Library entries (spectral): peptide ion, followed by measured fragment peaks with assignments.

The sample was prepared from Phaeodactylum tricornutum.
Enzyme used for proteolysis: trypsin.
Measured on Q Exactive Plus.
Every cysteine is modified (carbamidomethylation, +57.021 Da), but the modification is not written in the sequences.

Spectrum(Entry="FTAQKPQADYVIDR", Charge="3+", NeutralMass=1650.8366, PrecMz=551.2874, peaks={1204.6278: (4, "y10"), 1076.5363: (61, "y9"), 979.4810: (5, "y8"), 904.4871: 17, 854.3500: 4, 851.4252: (8, "y7"), 807.4367: 3, 804.4347: 4, 780.3865: (6, "y6"), 752.8888: (2, "y13++"), 705.3652: 6, 702.3689: (3, "y12++"), 665.3599: (15, "y5"), 658.3375: (3, "y11-NH3++"), 634.3298: 3, 602.8183: (11, "y10++"), 602.3521: 3, 571.2804: 4, 538.7708: (6, "y9++"), 530.2606: (3, "y9-NH3++"), 502.2961: (7, "y4"), 501.2734: 19, 500.2466: 3, 487.2624: 4, 473.3076: 3, 452.7466: 6, 412.1813: (3, "internal PQAD"), 403.2291: (7, "y3"), 374.2390: 3, 299.1701: 3, 297.1550: (2, "internal PQA"), 290.1443: (3, "y2"), 270.1080: 3, 261.1552: 5, 257.1606: (3, "internal QK"), 249.1230: (7, "b2"), 240.1336: 15, 239.1500: 9, 231.1138: (8, "b2-H2O"), 226.1183: (5, "internal PQ"), 221.1280: (24, "a2"), 219.1486: 5, 204.1340: 3, 200.1025: (11, "internal AQ"), 197.1283: 7, 186.0910: 4, 185.1278: 3, 183.0762: 6, 176.1066: 38, 175.1185: (20, "y1"), 173.0919: (4, "internal TA"), 169.1333: 11, 159.0916: 3, 158.0928: (2, "y1-NH3"), 157.1334: 3, 155.0808: (2, "internal TA-H2O"), 147.1125: 8, 145.0971: (4, "internal TA-CO"), 143.1177: 5, 141.0655: 2, 136.0754: (12, "imm. Y"), 130.0861: 4, 129.1021: 44, 120.0808: (100, "imm. F")})
Reliability: 0.99

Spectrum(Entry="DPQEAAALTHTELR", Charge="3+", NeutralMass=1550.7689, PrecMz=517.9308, peaks={869.4819: (9, "y7"), 760.4343: 8, 756.3968: (22, "y6"), 729.4219: 8, 723.4419: 12, 655.3502: (17, "y5"), 636.3295: 13, 626.3807: 7, 609.2961: 7, 559.3196: 17, 541.8009: (7, "y10++"), 527.3191: 12, 470.7630: (8, "y8++"), 392.7577: 8, 364.1594: 14, 328.1771: (8, "y5++"), 307.1392: 11, 294.1812: 13, 288.2016: (25, "y2"), 272.1719: 10, 244.1644: 12, 228.1333: 10, 226.1179: 13, 215.1380: 13, 213.0864: (11, "b2"), 212.1021: 8, 211.1434: 7, 204.1337: 16, 201.1226: 12, 200.1388: 9, 200.1022: 18, 199.1798: 8, 197.1277: 7, 195.0748: (10, "b2-H2O"), 187.1434: 34, 186.1226: 13, 185.1276: 9, 185.0914: (21, "a2"), 183.1486: 9, 183.1120: 8, 183.0754: 7, 181.0963: 7, 175.1184: (36, "y1"), 173.1279: 12, 169.0967: 11, 167.0923: 7, 159.0910: 14, 159.0759: 14, 158.0919: (11, "y1-NH3"), 157.1328: 16, 155.0802: 7, 147.1123: 28, 145.0603: 8, 143.1174: 17, 141.1018: 7, 136.0753: 44, 130.0860: 24, 129.1019: 100, 129.0656: 7, 127.0863: 13, 126.0910: 13, 120.0806: 74, 115.0864: 11, 110.0712: (38, "imm. H")})
Reliability: 0.99

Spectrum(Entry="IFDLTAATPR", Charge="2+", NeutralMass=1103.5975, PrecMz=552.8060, peaks={1043.6224: 36, 1006.5411: 5, 991.5192: (18, "y9"), 907.4755: 75, 879.4211: 18, 844.4490: (69, "y8"), 826.4400: (5, "y8-H2O"), 808.3883: 5, 798.4469: 7, 781.4241: 5, 729.4234: (25, "y7"), 721.3962: 54, 685.3711: 9, 668.3370: 6, 650.3602: 42, 616.3389: (48, "y6"), 586.2875: 5, 579.3235: 12, 522.3149: 6, 515.2924: (26, "y5"), 451.2683: 5, 445.7281: 11, 444.2556: (12, "y4"), 376.1863: (31, "b3"), 373.2202: (5, "y3"), 359.2646: 8, 345.1760: (10, "internal TAAT"), 338.1807: 6, 325.1855: 6, 274.1021: 28, 272.1705: (9, "y2"), 271.1392: 5, 263.1012: 7, 261.1588: (13, "b2"), 258.1228: 8, 255.1440: (12, "y2-NH3"), 246.1802: 11, 233.1640: (46, "a2"), 230.1283: 9, 228.1695: 12, 228.1348: 5, 227.1747: 7, 215.1384: 17, 201.1224: 6, 199.1797: 14, 199.1434: 14, 187.1434: 31, 183.1484: 6, 175.1184: (21, "y1"), 171.1485: 53, 170.0594: 10, 159.0909: 53, 158.0940: (5, "y1-NH3"), 152.1064: 5, 147.1123: 19, 143.1170: 8, 142.1222: 21, 136.0752: 8, 132.0805: 7, 130.0858: 12, 130.0648: 9, 129.1019: 100, 127.0862: 5, 120.0806: (61, "imm. F")})
Reliability: 0.99

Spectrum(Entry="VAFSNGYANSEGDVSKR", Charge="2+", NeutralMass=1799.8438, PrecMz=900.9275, peaks={1630.7288: (8, "y15"), 1483.6686: (35, "y14"), 1466.6561: (10, "y14-NH3"), 1458.7401: 11, 1429.7980: 17, 1396.6443: (35, "y13"), 1379.6127: (9, "y13-NH3"), 1330.7317: 51, 1282.5948: (47, "y12"), 1266.5814: 9, 1259.6920: 29, 1225.5787: (33, "y11"), 1158.6431: 15, 1062.5154: (100, "y10"), 1059.5917: 17, 1045.4821: (10, "y10-NH3"), 991.4788: (71, "y9"), 974.4561: (16, "y9-NH3"), 931.5176: 10, 892.9285: 10, 892.4103: (16, "parent-NH3++"), 883.8999: 9, 877.4349: (41, "y8"), 851.8950: 9, 843.3833: 8, 816.3719: (21, "y15++ 13C"), 815.8728: (19, "y15++"), 807.8583: 8, 799.3633: 8, 790.4012: (22, "y7"), 742.3399: (18, "y14++"), 734.3267: (10, "y14-NH3++ 13C"), 733.8198: (7, "y14-NH3++"), 698.8209: (9, "y13++"), 665.8672: 5, 661.3611: (39, "y6"), 614.3961: 13, 559.2427: 14, 541.2375: 9, 524.2148: 9, 489.3124: (52, "y4"), 473.2312: 10, 406.1715: (12, "internal FSNG"), 390.2447: (29, "y3"), 374.1662: 33, 356.1545: 8, 345.2121: 14, 335.1324: (9, "internal NGY"), 318.1798: (16, "b3"), 303.2119: (9, "y2"), 303.1275: 8, 273.1587: 11, 259.1024: (11, "internal SNG"), 237.1334: 12, 235.1066: (16, "internal FS"), 223.1069: 9, 219.1125: (8, "internal AF"), 207.1117: (8, "internal FS-CO"), 175.1184: (54, "y1"), 171.1123: (42, "b2"), 147.1121: 10, 143.1171: (24, "a2"), 136.0749: (15, "imm. Y"), 129.1016: 13})
Reliability: 0.99

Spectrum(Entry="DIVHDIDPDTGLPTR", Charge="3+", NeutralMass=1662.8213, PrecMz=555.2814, peaks={1020.4611: (7, "b9"), 856.4449: (11, "y8"), 855.4399: 8, 838.4335: (13, "y8-H2O"), 808.3795: (51, "b7"), 759.4014: (12, "y7"), 741.3888: (13, "y7-H2O"), 726.4481: 51, 693.3647: 12, 687.4216: 12, 686.4160: 10, 644.3700: (41, "y6"), 580.2693: (46, "b5"), 574.3427: 10, 573.3325: 17, 543.3226: (56, "y5"), 486.3020: (11, "y4"), 481.2017: (38, "internal HDID"), 474.2656: 8, 465.2449: (14, "b4"), 437.2489: (7, "a4"), 419.7225: (10, "y8-H2O++"), 401.2859: 7, 384.1380: 19, 373.2174: (100, "y3"), 359.2384: 11, 356.1912: (20, "y3-NH3"), 356.1437: 27, 352.1609: (10, "internal VHD"), 296.1209: 10, 276.1297: 8, 267.1474: 8, 255.0954: 14, 253.0918: (23, "internal HD"), 237.1342: (10, "internal VH"), 233.1641: 7, 232.1392: 14, 229.1172: (16, "b2"), 227.1014: 22, 217.1355: 13, 215.1375: 18, 213.0858: (32, "internal DP"), 205.0963: 15, 201.1225: (46, "a2"), 199.1796: 7, 197.1275: 7, 187.1432: 76, 187.1114: (12, "y3++"), 185.1635: 11, 185.0907: (8, "internal DP-CO"), 183.1481: 8, 181.0955: 9, 175.1181: (60, "y1"), 173.1271: 10, 171.1118: (13, "internal GL"), 169.1327: 17, 159.0755: (12, "internal TG"), 158.0916: (9, "y1-NH3"), 147.1122: 18, 143.1172: (27, "internal GL-CO"), 136.0751: 34, 130.0860: 11, 129.1017: 39, 120.0804: 74})
Reliability: 0.99